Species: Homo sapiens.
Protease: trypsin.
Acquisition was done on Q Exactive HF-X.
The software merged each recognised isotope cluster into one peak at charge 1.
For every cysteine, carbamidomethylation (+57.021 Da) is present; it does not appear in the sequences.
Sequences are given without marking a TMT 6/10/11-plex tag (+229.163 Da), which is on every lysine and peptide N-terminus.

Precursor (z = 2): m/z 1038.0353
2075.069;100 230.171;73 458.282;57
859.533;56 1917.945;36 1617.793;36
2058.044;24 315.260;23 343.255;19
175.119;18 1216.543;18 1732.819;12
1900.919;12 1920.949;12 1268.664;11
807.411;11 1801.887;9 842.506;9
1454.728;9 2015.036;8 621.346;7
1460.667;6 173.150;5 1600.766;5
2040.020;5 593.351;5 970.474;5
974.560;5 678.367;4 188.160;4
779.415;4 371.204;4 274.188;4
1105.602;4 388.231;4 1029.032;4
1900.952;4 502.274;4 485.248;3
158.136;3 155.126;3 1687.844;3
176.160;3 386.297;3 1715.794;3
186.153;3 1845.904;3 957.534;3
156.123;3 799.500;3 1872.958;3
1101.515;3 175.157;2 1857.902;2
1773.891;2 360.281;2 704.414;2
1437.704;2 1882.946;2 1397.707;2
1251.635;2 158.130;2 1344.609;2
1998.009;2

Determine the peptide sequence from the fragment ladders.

In neutral form, the 2+ precursor at m/z 1038.0353 has a mass of 2074.056 Da.

The y series goes from the C-terminus, and its starting value is water plus a proton (19.018):
y1 175.119: +156.101 = R
y2 274.188: +99.069 = V
y3 388.231: +114.043 = N
y4 502.274: +114.043 = N
y5 859.533: +357.259 = K(+229.16)
y6 974.560: +115.027 = D
y7 1105.602: +131.042 = M
y8 1268.664: +163.062 = Y
y9 1397.707: +129.043 = E
y10 1454.728: +57.021 = G
y11 1617.793: +163.065 = Y
y12 1732.819: +115.026 = D
Difference between MH+ and the last y ion: 342.24 = L/I with the terminal +229.16

b series read N-terminus first; origin at a proton (1.007):
b1 343.255: +342.248 = L/I with the terminal +229.16
b2 458.282: +115.027 = D
b3 621.346: +163.064 = Y
b4 678.367: +57.021 = G
b5 807.411: +129.044 = E
b6 970.474: +163.063 = Y
b7 1101.515: +131.041 = M
b8 1216.543: +115.028 = D
b10 1687.844: +471.301 = a gap, perhaps K(+229.16) + N
b11 1801.887: +114.043 = N
b12 1900.952: +99.065 = V
Whole peptide (MH+, less water) minus the last b ion: 156.10 = R

The matching sequence is IDYGEYMDKNNVR, which has a calculated mass of 2074.056 Da. Caveat: nothing in these steps tells L from I.

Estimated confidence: 99%
Peak annotations:
y1: 175.119
y2: 274.188
y3: 388.231
y4: 502.274
y5: 859.533
y6: 974.560
y7: 1105.602
y8: 1268.664
y9: 1397.707
y10: 1454.728
y11: 1617.793
y12: 1732.819
b1: 343.255
b2: 458.282
b3: 621.346
b4: 678.367
b5: 807.411
b6: 970.474
b7: 1101.515
b8: 1216.543
b10: 1687.844
b11: 1801.887
b12: 1900.952
y3-NH3: 371.204
y4-NH3: 485.248
y5-NH3: 842.506
y6-NH3: 957.534
y8-NH3: 1251.635
y10-NH3: 1437.704
y11-NH3: 1600.766
y12-NH3: 1715.794
b12-H2O: 1882.946
a1: 315.260
a3: 593.351
a5: 779.415
a11: 1773.891
a12: 1872.958
parent-H2O 2+: 1029.032
parent: 2075.069
whole tag: 230.171